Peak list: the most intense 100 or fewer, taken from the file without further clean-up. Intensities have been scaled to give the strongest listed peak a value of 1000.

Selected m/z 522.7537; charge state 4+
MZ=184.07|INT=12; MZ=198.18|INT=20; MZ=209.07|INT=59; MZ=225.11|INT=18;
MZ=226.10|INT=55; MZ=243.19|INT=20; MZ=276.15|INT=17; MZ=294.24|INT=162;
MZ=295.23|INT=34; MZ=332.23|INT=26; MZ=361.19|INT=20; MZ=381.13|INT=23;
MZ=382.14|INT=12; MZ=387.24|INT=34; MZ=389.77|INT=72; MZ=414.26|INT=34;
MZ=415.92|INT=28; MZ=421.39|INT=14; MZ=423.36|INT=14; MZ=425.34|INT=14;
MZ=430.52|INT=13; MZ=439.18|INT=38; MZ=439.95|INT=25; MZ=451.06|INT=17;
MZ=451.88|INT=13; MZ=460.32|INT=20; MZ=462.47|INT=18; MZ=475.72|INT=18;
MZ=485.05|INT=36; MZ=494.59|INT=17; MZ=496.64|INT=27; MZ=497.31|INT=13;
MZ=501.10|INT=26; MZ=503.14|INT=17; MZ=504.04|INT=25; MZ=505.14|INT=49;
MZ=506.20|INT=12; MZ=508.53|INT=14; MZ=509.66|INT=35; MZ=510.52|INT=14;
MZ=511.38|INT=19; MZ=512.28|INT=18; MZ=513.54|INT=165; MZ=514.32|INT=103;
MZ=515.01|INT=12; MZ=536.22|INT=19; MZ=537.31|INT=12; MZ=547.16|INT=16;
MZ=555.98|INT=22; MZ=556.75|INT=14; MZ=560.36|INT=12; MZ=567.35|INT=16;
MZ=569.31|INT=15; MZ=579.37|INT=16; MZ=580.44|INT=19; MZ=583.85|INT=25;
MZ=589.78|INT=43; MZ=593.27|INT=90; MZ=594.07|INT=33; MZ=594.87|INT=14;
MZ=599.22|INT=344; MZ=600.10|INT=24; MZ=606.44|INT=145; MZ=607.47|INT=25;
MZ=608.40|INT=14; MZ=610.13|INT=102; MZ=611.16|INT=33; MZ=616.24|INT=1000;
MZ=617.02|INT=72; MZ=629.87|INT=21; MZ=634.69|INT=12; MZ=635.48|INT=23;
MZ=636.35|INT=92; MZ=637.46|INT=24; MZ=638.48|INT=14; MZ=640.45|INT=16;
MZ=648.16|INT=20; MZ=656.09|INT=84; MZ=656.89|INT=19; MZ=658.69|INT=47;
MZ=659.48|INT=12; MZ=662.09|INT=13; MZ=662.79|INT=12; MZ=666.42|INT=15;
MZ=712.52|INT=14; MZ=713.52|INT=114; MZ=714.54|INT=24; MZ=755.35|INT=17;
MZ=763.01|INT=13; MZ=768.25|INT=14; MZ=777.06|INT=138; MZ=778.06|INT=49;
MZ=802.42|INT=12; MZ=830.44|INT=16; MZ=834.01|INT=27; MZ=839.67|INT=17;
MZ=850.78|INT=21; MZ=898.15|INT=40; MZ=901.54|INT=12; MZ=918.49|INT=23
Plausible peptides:
  NKPADHDVYFAGHGGVEFK, probability 0.99
Monoisotopic mass: 2086.9861 Da
Precursor error: -0.2 ppm
Matched intensity: 48%
Precursor neutral mass: 2086.986 Da
Order taken from the database: N1-K2, P3-H6, Y9-A11, G12-H13, G14-E17, F18-K19
Fragment ions: b2-NH3 226.10, b2 243.19, y2 294.24, b17+++ 599.22, y11++ 606.44, y17-H2O+++ 610.13, y17+++ 616.24, b11++ 629.87, y6 636.35, y6 iso1 637.46, y12++ 656.09, y13++ 713.52, b17++ 898.15

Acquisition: Taxon: Mycobacterium tuberculosis variant bovis BCG. Conditions of this sample: strain: BCG; material: membrane vesicles; extract: SDS-PAGE in-gel tryptic digest. Digestion enzyme: trypsin. The mass spectrometer used for acquisition was LTQ Orbitrap Velos Pro. Fragments were measured at unit resolution, so match them within 0.5 m/z.